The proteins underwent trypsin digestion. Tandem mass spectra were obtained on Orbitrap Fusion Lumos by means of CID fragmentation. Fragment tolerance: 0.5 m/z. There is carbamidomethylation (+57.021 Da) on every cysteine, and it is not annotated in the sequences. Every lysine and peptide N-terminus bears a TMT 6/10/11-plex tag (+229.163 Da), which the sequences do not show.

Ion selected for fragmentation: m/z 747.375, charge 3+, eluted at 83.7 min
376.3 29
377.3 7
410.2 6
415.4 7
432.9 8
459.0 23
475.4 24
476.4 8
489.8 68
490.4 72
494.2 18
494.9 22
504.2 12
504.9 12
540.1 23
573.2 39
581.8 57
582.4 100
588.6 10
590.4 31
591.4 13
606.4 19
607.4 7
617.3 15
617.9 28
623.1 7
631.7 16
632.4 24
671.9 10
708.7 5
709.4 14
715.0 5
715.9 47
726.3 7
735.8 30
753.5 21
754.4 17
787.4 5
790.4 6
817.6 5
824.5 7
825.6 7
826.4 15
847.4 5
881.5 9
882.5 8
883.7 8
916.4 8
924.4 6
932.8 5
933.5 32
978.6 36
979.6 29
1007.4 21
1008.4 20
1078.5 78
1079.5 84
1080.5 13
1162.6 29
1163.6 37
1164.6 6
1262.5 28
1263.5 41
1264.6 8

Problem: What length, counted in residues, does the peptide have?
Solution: Residue count: 17.

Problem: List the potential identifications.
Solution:
#1 FNDPSGCAPSPGAYDVK (firm)

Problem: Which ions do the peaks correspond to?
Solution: y1 at 376.3 | y2 at 475.4 | y2 isotope at 476.4 | y7(2+) at 489.8 | b8(2+) at 540.1 | y9(2+) at 581.8 | b9(2+) at 588.6 | y3 at 590.4 | y3 isotope at 591.4 | b3 at 606.4 | b3 isotope at 607.4 | y10(2+) at 617.3 | b10(2+) at 631.7 | b12(2+) at 708.7 | y4 at 753.5 | b5 at 790.4 | y5 at 824.5 | b14(2+) at 826.4 | b6 at 847.4 | y6 at 881.5 | y7 at 978.6 | y7 isotope at 979.6 | b7 at 1007.4 | b8 at 1078.5 | y9 at 1162.6 | b10 at 1262.5